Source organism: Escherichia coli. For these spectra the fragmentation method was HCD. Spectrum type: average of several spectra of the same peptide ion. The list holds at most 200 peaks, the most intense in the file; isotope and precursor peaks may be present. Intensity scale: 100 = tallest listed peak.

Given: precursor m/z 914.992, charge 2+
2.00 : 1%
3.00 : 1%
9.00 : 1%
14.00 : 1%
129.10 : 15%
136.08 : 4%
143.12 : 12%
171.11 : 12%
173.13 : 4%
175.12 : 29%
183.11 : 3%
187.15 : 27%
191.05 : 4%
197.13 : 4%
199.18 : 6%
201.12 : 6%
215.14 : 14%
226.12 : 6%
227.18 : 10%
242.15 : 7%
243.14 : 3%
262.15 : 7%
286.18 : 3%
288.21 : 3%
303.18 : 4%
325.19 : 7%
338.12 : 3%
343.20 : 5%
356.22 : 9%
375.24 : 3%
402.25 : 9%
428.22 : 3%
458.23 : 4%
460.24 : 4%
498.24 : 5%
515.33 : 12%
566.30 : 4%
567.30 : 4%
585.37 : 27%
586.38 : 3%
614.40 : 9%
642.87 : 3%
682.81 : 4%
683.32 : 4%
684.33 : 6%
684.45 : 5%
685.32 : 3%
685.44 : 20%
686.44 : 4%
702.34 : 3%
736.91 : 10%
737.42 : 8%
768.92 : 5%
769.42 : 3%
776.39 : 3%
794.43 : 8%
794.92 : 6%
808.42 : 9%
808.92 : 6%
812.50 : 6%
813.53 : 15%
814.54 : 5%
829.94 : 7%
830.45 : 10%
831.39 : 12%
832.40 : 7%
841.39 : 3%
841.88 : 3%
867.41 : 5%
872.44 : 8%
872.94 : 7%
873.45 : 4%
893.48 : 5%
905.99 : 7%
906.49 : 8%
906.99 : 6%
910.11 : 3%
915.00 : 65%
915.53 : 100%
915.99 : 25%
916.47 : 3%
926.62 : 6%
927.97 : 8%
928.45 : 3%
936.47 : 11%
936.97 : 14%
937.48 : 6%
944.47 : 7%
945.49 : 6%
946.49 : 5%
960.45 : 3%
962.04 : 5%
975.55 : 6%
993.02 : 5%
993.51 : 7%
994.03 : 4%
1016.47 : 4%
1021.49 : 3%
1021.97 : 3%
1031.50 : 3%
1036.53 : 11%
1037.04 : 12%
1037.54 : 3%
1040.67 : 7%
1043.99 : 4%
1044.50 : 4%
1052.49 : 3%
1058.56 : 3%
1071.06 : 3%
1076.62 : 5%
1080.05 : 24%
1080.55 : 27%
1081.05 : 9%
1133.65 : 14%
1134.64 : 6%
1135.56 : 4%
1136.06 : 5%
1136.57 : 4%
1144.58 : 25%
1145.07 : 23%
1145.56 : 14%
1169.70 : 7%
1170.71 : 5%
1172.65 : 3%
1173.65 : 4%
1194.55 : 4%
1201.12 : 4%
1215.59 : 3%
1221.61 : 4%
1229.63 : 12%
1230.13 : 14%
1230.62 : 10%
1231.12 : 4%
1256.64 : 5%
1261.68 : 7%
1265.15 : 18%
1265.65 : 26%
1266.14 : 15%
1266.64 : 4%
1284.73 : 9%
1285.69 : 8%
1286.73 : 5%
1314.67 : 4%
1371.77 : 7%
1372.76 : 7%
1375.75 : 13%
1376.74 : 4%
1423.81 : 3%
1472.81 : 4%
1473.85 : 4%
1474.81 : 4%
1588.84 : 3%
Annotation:
143.12: a2
171.11: b2
175.12: y1
242.15: b3
288.21: y2
402.25: y3
458.23: b5
515.33: y4
614.40: y5
642.87: y11^2
685.44: y6
686.44: y6 13C
736.91: y13^2
737.42: y13^2 13C
794.43: y14^2
794.92: y14^2 13C
813.53: y7
814.54: y7 13C
829.94: y15^2
830.45: y15^2 13C
905.99: p-H2O^2
906.49: p-NH3^2
906.99: p-NH3^2 13C
915.00: p^2
926.62: y8
1016.47: b10
1040.67: y9
1169.70: y10
1170.71: y10 13C
1215.59: b12
1284.73: y11
1314.67: b13
1371.77: y12
1372.76: y12 13C
1472.81: y13
Plausible peptides:
1. GLADTSDENLKAVINLR, secure
PTMs: none | Calculated mass: 1827.9690 Da | Share of listed intensity explained: 27% | Protein match: Ancillary SecYEG translocon subunit (yfgM, P76576) | Position in protein: 114-130 | Taxon: Escherichia coli